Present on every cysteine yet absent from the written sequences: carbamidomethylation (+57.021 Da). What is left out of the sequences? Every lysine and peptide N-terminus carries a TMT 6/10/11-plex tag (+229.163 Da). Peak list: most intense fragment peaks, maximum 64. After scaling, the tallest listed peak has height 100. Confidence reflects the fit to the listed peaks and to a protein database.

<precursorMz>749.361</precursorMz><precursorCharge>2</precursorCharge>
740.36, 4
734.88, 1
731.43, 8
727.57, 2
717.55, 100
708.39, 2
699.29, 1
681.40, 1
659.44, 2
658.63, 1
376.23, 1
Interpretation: DSGM(ox)YYCK
Posterior probability: 90%
PTMs: oxidation on M4; Elemental formula: C59[13C]8H102N12[15N]2O20S2; Calculated mass: 1496.7045 Da; Cleavages seen: 0 of 7; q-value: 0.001; Neutral mass: 1496.707 Da
Labelled peaks: parent-H2O++ at 740.36

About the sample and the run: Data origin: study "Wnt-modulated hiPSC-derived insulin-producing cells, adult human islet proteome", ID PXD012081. Sample origin: Homo sapiens. The sample: run type: fraction series; material: hiPSC-derived pancreatic endocrine cells and adult pancreatic islets (mixed in TMT pool); extract: basic pH reversed-phase peptide fraction. For digestion, trypsin was used. Fragmentation was carried out by CID, with Orbitrap Fusion as the instrument. The fragment scans are low resolution (about ±0.5 m/z).